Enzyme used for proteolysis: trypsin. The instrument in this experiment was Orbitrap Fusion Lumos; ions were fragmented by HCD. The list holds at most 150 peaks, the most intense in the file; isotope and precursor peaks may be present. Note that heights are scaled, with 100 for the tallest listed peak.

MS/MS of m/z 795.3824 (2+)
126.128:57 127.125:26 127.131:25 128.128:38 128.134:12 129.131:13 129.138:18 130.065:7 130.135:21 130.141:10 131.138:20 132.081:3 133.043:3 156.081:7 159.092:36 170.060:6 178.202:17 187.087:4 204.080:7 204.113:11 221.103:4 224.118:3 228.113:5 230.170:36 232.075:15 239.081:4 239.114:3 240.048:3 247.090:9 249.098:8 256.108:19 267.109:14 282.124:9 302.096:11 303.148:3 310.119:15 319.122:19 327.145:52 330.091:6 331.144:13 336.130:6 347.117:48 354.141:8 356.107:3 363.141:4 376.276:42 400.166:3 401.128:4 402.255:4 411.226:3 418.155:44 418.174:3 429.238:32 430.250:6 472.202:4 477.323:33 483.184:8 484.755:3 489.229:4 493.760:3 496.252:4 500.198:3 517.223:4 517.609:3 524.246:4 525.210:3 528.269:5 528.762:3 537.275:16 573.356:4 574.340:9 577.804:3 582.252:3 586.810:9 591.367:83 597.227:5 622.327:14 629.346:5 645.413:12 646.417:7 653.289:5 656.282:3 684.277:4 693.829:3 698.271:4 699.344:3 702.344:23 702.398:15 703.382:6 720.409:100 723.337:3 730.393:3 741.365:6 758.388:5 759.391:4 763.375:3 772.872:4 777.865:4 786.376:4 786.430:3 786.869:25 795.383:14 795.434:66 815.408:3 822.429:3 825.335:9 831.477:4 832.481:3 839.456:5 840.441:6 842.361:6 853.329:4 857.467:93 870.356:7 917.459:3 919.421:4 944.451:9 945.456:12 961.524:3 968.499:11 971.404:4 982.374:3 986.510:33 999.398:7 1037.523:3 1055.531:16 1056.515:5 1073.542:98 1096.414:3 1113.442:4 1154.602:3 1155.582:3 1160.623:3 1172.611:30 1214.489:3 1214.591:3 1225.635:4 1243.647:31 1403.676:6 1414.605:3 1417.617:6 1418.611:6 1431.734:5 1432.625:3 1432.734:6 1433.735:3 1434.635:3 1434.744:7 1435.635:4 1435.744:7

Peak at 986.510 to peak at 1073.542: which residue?
The peaks are 87.032 apart, matching serine (S) with residue mass 87.032.

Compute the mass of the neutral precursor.
1588.750 Da; that is (m/z − 1.00728) times 2.

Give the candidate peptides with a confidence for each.
WC[+57.0215]AVSEHENTK[+229.1629] - 99%

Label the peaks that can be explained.
y4 at 720.41; y7 at 1073.54; y5 at 857.47; y3 at 591.37; reporter at 126.13; b2 at 347.12; b3 at 418.16; y1 at 376.28; reporter at 128.13; imm. W at 159.09; intact tag at 230.17; y6 at 986.51; y2 at 477.32; y5++ at 429.24; y9 at 1243.65; y8 at 1172.61; reporter at 127.13; precursor-NH3++ at 786.87; reporter at 127.13; y10++ at 702.34; reporter at 130.14; reporter at 131.14; a2 at 319.12; reporter at 129.14; y7++ at 537.28; y7-H2O at 1055.53; y4-H2O at 702.40; int C[+57.0215]A at 232.08; precursor++ at 795.38; int EH at 267.11; y9++ at 622.33; reporter at 129.13; int C[+57.0215]AV at 331.14; reporter at 128.13; y6-H2O at 968.50; reporter at 130.14; y8++ at 586.81; y3-NH3 at 574.34; int SEH at 354.14; int EH-H2O at 249.10; int SEHE at 483.18; int C[+57.0215]A-CO at 204.08; b7 at 870.36; b8 at 999.40; y10 at 1403.68; y4-NH3 at 703.38; a7 at 842.36; int SEH-H2O at 336.13; y5-NH3 at 840.44; y7-NH3 at 1056.52; y5-H2O at 839.46; y7-H2O++ at 528.27; b4 at 517.22; y9-H2O at 1225.64; b9 at 1113.44; a4 at 489.23; a8 at 971.40; y3-H2O at 573.36; precursor-H2O++ at 786.38; int EH-CO at 239.11; b10 at 1214.49; y6-H2O++ at 484.76; y8-H2O++ at 577.80; y10-NH3++ at 693.83; int C[+57.0215]AVS at 418.17; imm. C(cam) at 133.04; y6++ at 493.76; y7-NH3++ at 528.76; y8-H2O at 1154.60; b9-NH3 at 1096.41; y8-NH3 at 1155.58

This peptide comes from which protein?
Serotransferrin (Tf, Q921I1), residues 27 to 37 (other genes whose proteins hold it: 1).

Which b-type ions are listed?
b2, b3, b4, b7, b8, b9 and b10.

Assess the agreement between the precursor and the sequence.
Calculated m/z: 795.3826; error: -0.3 ppm.